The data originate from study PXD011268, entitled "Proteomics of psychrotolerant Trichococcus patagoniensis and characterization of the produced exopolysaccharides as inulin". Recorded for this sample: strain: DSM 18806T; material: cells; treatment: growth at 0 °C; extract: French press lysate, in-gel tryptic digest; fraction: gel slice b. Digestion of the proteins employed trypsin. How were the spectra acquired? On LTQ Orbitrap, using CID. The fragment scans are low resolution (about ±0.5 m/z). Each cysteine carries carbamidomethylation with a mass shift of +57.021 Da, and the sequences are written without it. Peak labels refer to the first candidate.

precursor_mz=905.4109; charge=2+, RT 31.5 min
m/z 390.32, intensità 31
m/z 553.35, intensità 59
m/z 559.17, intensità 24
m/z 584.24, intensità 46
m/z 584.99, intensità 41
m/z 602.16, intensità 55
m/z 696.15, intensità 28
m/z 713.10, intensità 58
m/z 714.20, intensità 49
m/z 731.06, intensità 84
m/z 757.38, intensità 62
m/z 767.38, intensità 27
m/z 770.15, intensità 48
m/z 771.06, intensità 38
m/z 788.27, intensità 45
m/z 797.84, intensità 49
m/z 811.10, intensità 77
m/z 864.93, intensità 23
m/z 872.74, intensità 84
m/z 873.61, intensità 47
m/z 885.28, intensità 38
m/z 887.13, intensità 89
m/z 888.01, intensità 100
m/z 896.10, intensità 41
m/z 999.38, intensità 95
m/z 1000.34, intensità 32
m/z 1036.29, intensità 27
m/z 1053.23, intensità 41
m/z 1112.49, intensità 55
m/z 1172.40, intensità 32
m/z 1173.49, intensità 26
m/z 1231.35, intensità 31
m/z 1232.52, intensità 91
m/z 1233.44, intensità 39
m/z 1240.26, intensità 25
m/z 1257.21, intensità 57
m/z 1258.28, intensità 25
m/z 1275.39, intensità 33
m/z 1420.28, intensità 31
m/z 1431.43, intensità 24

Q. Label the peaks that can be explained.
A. y3 390.32, y4 553.35, y6 757.38, y12(2+) 767.38, b6 811.10, y7 885.28, prec-18(2+) 896.10, y8 999.38, y8 isotope 1000.34, b8-17 1036.29, b8 1053.23, y9 1112.49, b10-17 1240.26, y10 1275.39

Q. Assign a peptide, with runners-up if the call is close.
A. FEEEYINQGFYTNR, 99%

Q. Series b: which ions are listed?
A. b6 and b8.

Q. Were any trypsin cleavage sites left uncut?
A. No missed cleavages.

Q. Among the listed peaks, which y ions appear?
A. y3, y4, y6, y7, y8, y9, y10 and y12.

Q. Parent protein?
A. V-type ATP synthase beta chain (atpB, A0A2T5IRH0), residues 408 to 421.